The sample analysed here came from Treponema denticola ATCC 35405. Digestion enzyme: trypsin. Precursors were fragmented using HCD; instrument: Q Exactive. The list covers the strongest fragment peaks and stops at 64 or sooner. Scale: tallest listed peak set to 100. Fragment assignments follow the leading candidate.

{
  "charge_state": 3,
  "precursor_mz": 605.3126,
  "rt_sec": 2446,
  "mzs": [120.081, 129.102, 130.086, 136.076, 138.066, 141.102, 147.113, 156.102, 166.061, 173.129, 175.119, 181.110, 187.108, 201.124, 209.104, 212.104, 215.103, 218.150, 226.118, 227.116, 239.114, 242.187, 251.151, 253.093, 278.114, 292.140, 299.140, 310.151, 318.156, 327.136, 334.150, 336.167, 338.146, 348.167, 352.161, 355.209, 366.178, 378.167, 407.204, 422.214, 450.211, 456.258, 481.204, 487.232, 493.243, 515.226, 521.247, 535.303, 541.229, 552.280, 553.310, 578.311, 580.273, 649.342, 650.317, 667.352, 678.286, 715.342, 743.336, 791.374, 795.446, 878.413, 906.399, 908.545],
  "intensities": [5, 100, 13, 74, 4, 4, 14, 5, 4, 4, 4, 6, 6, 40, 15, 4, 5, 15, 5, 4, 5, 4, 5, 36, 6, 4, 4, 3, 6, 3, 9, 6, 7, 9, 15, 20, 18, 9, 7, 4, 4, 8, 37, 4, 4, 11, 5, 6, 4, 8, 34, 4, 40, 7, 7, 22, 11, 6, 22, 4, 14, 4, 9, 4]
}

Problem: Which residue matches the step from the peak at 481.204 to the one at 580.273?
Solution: Gap 99.069: valine (V), residue mass 99.068.

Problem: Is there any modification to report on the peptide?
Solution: No reportable modification.

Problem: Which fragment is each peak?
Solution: 147.11 y1 +K, 218.15 y2 +A, 355.21 y3 +H, 456.26 y4 +T, 553.31 y5 +P, 667.35 y6 +N, 795.45 y7 +K, 366.18 b3 +DIH, 481.20 b4 +D, 580.27 b5 +V, 743.34 b6 +Y, 906.40 b7 +Y, 129.10 y1-H2O, 130.09 y1-NH3, 535.30 y5-H2O, 649.34 y6-H2O, 348.17 b3-H2O, 201.12 a2, 552.28 a5, 715.34 a6, 181.11 int(HA-CO), 187.11 int(DV-CO), 209.10 int(HA), 212.10 int(NP), 215.10 int(DV), 239.11 int(TH), 242.19 int(IK), 251.15 int(IH), 253.09 int(HD), 292.14 int(THA-H2O), 299.14 int(YY-CO), 310.15 int(THA), 318.16 int(PTH-H2O), 327.14 int(YY), 336.17 int(PTH), 352.16 int(HDV), 378.17 int(DVY), 407.20 int(PTHA), 450.21 int(NPTH), 515.23 int(HDVY), 541.23 int(DVYY), 136.08 imm. Y

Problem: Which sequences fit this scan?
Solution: DIHDVYYIKNPTHAK
Posterior probability: 99%
Runners-up: none close

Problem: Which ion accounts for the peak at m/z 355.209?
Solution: m/z 355.209 = y3; the last 3 residues (HAK), charge 1+.

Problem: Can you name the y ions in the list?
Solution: y1, y2, y3, y4, y5, y6 and y7.

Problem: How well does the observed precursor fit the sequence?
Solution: Referenced to the computed m/z of 605.3126, the error is 0.0 ppm.

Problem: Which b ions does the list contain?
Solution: b3, b4, b5, b6 and b7.